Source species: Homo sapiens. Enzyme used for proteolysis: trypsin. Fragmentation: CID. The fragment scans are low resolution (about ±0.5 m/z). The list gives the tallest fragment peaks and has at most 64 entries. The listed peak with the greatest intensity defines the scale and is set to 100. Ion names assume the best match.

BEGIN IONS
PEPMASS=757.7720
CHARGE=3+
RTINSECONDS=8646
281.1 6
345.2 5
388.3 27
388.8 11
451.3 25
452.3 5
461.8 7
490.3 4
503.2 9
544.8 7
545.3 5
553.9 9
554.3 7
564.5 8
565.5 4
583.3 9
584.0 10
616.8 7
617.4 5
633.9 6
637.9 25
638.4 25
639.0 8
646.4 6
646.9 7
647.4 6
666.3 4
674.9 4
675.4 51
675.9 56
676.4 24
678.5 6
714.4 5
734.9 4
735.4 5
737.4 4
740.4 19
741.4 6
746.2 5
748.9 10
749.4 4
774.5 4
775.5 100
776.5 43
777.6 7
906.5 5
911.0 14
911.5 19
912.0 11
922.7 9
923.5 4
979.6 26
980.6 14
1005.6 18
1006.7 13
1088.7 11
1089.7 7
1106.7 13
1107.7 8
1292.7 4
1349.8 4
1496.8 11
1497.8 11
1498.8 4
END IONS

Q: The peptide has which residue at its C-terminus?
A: That is lysine (K).

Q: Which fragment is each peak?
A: y1 +K(+304.21) 451.3, y2 +L 564.5, y3 +N 678.5, y4 +P 775.5, y4 2+ 388.3, y5 +F 922.7, y5 2+ 461.8, y6 +G 979.6, y6 2+ 490.3, y7 2+ +W 583.3, y8 2+ +T 633.9, b3 +(+304.21)-IVE 646.4, b5 +PY 906.5, b6 +V 1005.6, b7 +T 1106.7, b7 2+ 553.9, b8 +W 1292.7, b8 2+ 646.9, b9 +G 1349.8, b9 2+ 675.9, b10 +F 1496.8, b10 2+ 748.9, b13 2+ +PNL 911.5, b7-H2O 1088.7, b7-H2O 2+ 544.8, b8-H2O 2+ 637.9, y1 13C 452.3, y2 13C 565.5, y4 13C 776.5, y5 13C 923.5, y6 13C 980.6, b6 13C 1006.7, b7-H2O 13C 1089.7, b7 13C 1107.7, b10 13C 1497.8

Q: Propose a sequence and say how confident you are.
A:
1. (+304.21)-IVEPYVTWGFPNLK(+304.21)	0.99

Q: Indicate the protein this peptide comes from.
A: Ribosomal protein uL30-like (RPL7L1, Q6DKI1), residues 142 to 155.

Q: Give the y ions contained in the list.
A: y1, y2, y3, y4, y5, y6, y7 and y8.

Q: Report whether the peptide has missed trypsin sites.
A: Zero.